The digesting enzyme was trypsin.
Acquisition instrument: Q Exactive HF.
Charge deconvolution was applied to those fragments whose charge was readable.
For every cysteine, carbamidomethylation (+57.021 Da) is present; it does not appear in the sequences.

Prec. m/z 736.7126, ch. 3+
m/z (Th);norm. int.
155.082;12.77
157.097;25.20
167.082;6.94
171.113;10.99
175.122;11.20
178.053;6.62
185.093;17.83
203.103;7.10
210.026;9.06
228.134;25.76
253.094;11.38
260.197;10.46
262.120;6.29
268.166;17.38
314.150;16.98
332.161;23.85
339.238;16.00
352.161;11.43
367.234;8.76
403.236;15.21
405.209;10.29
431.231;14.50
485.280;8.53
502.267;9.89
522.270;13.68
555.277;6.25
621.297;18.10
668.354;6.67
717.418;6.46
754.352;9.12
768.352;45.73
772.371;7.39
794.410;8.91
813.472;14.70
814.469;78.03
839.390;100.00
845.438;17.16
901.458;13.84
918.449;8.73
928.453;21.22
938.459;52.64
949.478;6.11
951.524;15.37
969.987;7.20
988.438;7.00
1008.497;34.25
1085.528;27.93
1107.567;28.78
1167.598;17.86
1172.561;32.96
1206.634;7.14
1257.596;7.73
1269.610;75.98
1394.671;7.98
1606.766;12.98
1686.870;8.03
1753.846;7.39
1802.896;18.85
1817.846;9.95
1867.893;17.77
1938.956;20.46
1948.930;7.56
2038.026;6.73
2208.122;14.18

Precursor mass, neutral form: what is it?
The expression (m/z − 1.00728) × 3 evaluates to 2207.116 Da.

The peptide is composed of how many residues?
Residues: 21.

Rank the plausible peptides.
GIVHDVSGYISEHPGGETLIK (confidence 99%)

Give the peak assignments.
171.113 → b2
260.197 → y2
352.161 → int. VHD
522.270 → b5
555.277 → int. PGGETL
717.418 → y7
794.410 → y15++
814.469 → y8
901.458 → y17++
918.449 → b18++
928.453 → b9
951.524 → y9
969.987 → y18++
1167.598 → y11
1257.596 → b12
1394.671 → b13
1686.870 → y16
1817.846 → b18-H2O
1938.956 → y18
1948.930 → b19
2038.026 → y19
2208.122 → precursor

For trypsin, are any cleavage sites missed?
No missed sites.